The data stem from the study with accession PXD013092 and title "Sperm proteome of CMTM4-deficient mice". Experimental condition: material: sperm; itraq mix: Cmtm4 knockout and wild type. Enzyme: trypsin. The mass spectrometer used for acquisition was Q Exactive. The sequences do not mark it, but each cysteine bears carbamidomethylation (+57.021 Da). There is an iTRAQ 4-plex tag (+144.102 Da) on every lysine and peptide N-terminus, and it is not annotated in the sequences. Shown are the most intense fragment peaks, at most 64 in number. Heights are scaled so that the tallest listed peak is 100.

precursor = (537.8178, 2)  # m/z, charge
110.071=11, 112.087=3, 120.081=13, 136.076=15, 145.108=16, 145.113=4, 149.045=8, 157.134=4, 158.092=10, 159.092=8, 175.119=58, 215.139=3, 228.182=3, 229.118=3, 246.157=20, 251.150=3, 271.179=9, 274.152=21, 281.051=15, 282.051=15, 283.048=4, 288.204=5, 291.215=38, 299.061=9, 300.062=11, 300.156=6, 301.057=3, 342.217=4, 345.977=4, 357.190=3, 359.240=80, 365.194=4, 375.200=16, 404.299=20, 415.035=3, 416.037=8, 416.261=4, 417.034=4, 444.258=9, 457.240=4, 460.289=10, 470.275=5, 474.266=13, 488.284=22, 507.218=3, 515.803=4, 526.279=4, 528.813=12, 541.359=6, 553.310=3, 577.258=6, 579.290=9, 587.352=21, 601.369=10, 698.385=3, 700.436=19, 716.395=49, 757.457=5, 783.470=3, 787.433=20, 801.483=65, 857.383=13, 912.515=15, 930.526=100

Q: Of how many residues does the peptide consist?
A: 8 residues.

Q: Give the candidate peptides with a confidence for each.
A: ETLLDAIR (confidence 0.99)

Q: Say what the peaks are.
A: imm(R-17) = 112.09 | intact tag = 145.11 | y1-17 = 158.09 | y1 = 175.12 | internal-TL = 215.14 | internal-LD = 229.12 | a1 = 246.16 | y2-17 = 271.18 | b1 = 274.15 | y2 = 288.20 | internal-LDA = 300.16 | y3-17 = 342.22 | b2-18 = 357.19 | y3 = 359.24 | b2 = 375.20 | y4-17 = 457.24 | a3 = 460.29 | b3-18 = 470.28 | y4 = 474.27 | b3 = 488.28 | prec-18^2 = 528.81 | y5 = 587.35 | b4 = 601.37 | b5-18 = 698.39 | y6 = 700.44 | b5 = 716.40 | y7-18 = 783.47 | b6 = 787.43 | y7 = 801.48

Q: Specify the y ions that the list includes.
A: y1, y2, y3, y4, y5, y6 and y7.

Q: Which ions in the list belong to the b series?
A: b1, b2, b3, b4, b5 and b6.